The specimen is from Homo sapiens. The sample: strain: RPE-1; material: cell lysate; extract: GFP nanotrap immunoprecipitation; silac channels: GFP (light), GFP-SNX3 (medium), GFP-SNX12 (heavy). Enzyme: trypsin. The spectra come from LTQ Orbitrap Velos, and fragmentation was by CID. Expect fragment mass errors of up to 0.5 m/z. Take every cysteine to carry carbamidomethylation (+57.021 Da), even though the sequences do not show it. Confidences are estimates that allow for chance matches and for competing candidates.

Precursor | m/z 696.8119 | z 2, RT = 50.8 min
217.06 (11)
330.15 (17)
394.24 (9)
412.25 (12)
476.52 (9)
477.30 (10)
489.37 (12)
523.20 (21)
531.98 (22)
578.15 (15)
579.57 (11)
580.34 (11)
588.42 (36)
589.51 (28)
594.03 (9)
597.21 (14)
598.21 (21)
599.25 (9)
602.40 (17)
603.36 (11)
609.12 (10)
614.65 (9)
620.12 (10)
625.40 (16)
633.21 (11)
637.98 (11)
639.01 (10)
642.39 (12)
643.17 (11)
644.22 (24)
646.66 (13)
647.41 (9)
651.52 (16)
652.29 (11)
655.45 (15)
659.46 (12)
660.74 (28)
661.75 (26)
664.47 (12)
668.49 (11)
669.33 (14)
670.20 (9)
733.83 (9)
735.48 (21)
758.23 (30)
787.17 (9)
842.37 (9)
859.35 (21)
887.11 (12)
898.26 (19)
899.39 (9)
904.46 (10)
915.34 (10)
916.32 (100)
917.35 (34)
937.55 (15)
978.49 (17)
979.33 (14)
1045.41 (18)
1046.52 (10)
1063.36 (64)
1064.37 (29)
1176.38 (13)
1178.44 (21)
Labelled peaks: y3 412.25 | y5 598.21 | y6 758.23 | y7 859.35 | y8 916.32 | y9 1063.36 | y10 1176.38 | y10²⁺ 588.42 | b2 217.06 | b3 330.15 | b4 477.30 | y9-H2O 1045.41 | y4-H2O or y9-H2O²⁺ 523.20 | y5 iso1 599.25 | y8 iso1 917.35 | y9-H2O iso1 1046.52 | y9 iso1 1064.37
Sequence: SEIFGTCGEEQK(+8)
ID confidence: 99%
Mods: a heavy SILAC label on K12; Elemental formula: C51[13C]6H89N13[15N]2O23S; Error: -1.9 ppm; Bonds covered: 7 of 11; From protein: Microtubule-actin cross-linking factor 1, isoforms 6/7 (MACF1, O94854); Position in protein: 1863-1874; Protein's organism: Homo sapiens; Residues the ladder does not order: S1-E2, G8-E9, E10-K12